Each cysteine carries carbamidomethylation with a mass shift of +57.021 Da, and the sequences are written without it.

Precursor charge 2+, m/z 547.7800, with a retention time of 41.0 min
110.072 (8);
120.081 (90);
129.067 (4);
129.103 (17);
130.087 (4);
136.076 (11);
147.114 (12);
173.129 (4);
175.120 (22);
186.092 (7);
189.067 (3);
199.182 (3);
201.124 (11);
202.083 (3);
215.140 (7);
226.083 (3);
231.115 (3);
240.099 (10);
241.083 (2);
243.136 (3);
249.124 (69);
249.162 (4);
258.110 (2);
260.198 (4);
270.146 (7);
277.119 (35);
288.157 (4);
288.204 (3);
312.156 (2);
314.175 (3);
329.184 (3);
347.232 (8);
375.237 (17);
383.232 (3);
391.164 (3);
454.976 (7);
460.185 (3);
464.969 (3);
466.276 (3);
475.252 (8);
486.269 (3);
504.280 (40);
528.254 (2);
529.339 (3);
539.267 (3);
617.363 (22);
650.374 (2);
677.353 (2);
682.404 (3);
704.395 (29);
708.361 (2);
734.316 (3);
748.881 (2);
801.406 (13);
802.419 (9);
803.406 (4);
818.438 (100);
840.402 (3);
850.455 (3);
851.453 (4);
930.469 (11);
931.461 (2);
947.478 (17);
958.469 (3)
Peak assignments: nothing assigned
Sequences that fit: unidentified

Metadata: Species: Homo sapiens. The digesting enzyme was trypsin. MS/MS fragmentation: HCD.